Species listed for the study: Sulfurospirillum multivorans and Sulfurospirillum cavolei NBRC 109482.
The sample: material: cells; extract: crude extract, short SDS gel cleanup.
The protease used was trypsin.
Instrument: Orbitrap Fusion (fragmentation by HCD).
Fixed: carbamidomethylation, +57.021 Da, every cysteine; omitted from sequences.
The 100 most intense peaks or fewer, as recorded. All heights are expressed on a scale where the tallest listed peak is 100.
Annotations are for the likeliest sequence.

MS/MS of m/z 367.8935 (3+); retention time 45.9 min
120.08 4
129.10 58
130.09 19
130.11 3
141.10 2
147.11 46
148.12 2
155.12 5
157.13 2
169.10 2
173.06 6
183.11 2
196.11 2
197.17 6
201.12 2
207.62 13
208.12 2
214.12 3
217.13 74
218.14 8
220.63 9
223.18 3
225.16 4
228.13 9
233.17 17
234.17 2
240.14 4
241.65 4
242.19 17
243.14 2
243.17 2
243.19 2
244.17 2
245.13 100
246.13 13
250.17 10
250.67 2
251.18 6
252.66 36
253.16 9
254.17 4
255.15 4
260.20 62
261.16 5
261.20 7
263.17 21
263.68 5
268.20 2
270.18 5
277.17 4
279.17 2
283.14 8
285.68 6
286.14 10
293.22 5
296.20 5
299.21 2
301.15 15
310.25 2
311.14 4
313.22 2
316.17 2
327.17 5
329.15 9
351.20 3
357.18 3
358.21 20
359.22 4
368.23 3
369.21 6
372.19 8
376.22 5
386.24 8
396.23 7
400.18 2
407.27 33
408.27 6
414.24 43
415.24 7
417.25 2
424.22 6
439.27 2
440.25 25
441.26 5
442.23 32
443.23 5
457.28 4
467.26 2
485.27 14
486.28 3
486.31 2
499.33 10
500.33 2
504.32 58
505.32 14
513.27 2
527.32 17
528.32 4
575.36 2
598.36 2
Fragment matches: y1+ 147.11; y2+ 260.20; y3+ 407.27; y4+ 504.32; y4++ 252.66; y5+ 575.36; b2+ 242.19; b3+ 299.21; b4+ 414.24; b4++ 207.62; b5+ 527.32; b6+ 598.36; y1-H2O+ 129.10; y1-NH3+ 130.09; y2-NH3+ 243.17; y4-H2O+ 486.31; b2-NH3+ 225.16; b3-H2O++ 141.10; b4-H2O+ 396.23; a4+ 386.24; a5+ 499.33; internal GDL 286.14; internal KGD 301.15; internal APF 316.17; internal GDLA 357.18; internal PFL 358.21; imm(F) 120.08; y1-H2O+ M+1 130.11; y1+ M+1 148.12; b4++ M+1 208.12; b2+ M+1 243.19; y4++ M+1 253.16; y2+ M+1 261.20; internal PFL M+1 359.22; y3+ M+1 408.27; b4+ M+1 415.24; a5+ M+1 500.33; y4+ M+1 505.32; b5+ M+1 528.32
Sequence: IKGDLAPFLK
P(correct): 0.99
Modified residues: none; Monoisotopic mass: 1100.6594 Da; Error: -0.6 ppm; Explained intensity: 52%; Bonds covered: 8 of 9; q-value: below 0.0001; Protein match: Hydrogenase-4 component A, iron-sulfur cluster containing subunit (hyfA, A0AA86ANB0); Location: 170-179